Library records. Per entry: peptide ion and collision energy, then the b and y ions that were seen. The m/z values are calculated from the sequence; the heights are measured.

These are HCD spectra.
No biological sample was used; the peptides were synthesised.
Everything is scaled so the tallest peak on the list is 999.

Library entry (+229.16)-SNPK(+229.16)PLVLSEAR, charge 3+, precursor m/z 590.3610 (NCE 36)
175.119	389	y1
246.156	999	y2
317.202	144	b1
375.199	22	y3
431.245	333	b2
443.282	877	b4(2+)
462.231	55	y4
491.808	22	b5(2+)
528.298	22	b3
548.350	355	b6(2+)
575.315	122	y5
597.884	400	b7(2+)
621.393	22	y9(2+)
654.426	278	b8(2+)
669.919	366	y10(2+)
674.383	100	y6
697.942	255	b9(2+)
726.940	89	y11(2+)
762.464	433	b10(2+)
787.467	44	y7
797.982	155	b11(2+)
884.520	599	y8
1241.778	22	y9
1338.831	11	y10

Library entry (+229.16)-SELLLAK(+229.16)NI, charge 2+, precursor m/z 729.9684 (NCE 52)
317.202	310	b1
446.245	999	b2
559.329	589	b3
603.403	30	y3
672.413	260	b4
674.440	30	y4
785.497	70	b5
787.524	10	y5
856.534	20	b6

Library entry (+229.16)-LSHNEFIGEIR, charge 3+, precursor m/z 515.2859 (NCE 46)
175.119	430	y1
284.176	340	b3(2+)
288.203	509	y2
341.198	410	b4(2+)
343.254	519	b1
405.719	120	b5(2+)
417.246	20	y3
430.286	999	b2
474.267	290	y4
567.345	300	b3
587.351	210	y5
681.388	40	b4
734.420	120	y6
810.431	10	b5
863.462	40	y7
977.505	20	y8

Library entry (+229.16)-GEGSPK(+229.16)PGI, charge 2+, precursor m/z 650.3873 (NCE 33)
286.176	80	y3
287.192	50	b1
416.234	110	b2
473.256	20	b3
507.295	110	y8(2+)
507.803	999	b6(2+)
556.329	30	b7(2+)
560.288	140	b4
584.840	140	b8(2+)
740.487	170	y5
827.519	30	y6
884.540	110	y7
1013.583	20	y8
1014.598	50	b6

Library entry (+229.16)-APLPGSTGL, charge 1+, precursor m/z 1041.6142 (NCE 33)
290.171	20	y3
301.207	519	b1
377.203	20	y4
398.260	210	b2
434.225	20	y5
511.344	849	b3
531.277	999	y6
608.397	10	b4
644.361	50	y7
665.418	60	b5
741.414	180	y8
752.450	80	b6
853.498	50	b7
910.520	20	b8

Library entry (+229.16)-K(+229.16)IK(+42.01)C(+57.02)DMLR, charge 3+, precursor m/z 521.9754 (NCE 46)
175.119	809	y1
288.203	80	y2
294.218	150	b1(2+)
350.760	130	b2(2+)
419.243	589	y3
435.812	280	b3(2+)
515.828	110	b4(2+)
534.270	60	y4
573.341	999	b5(2+)
587.428	60	b1
638.862	50	b6(2+)
694.301	120	y5
695.404	30	b7(2+)
700.512	30	b2
864.407	90	y6
977.491	110	y7
1145.675	20	b5

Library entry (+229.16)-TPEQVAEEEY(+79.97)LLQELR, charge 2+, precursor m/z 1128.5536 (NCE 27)
175.119	190	y1
288.203	250	y2
331.218	999	b1
417.246	100	y3
545.304	110	y4
557.313	190	b3
658.388	80	y5
685.372	140	b4
771.472	50	y6
784.440	270	b5
855.477	120	b6
963.448	300	y15(2+)
984.520	150	b7
1014.502	80	y7
1113.562	120	b8
1143.545	80	y8
1242.605	70	b9
1401.630	40	y10
1472.667	190	y11
1485.635	40	b10
1571.735	80	y12
1598.719	40	b11
1699.794	20	y13
1711.803	70	b12
1839.861	40	b13
1925.889	250	y15
1968.904	30	b14

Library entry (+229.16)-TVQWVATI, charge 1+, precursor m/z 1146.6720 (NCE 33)
233.150	10	y2
304.187	10	y3
331.218	280	b1
430.286	400	b2
558.345	999	b3
744.424	879	b4
843.493	699	b5
914.530	440	b6
1015.577	160	b7

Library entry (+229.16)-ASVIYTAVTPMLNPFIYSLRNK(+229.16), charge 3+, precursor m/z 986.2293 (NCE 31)
376.276	500	y1
487.308	500	b3
600.392	500	b4
683.906	250	y9(2+)
763.455	250	b5
864.503	250	b6
911.516	999	y13(2+)
935.540	500	b7
962.040	500	y14(2+)
1011.574	250	y15(2+)
1034.608	500	b8
1097.616	250	y17(2+)
1135.656	500	b9
1179.148	500	y18(2+)
1235.690	250	y19(2+)
1366.804	500	y9
1480.847	250	y10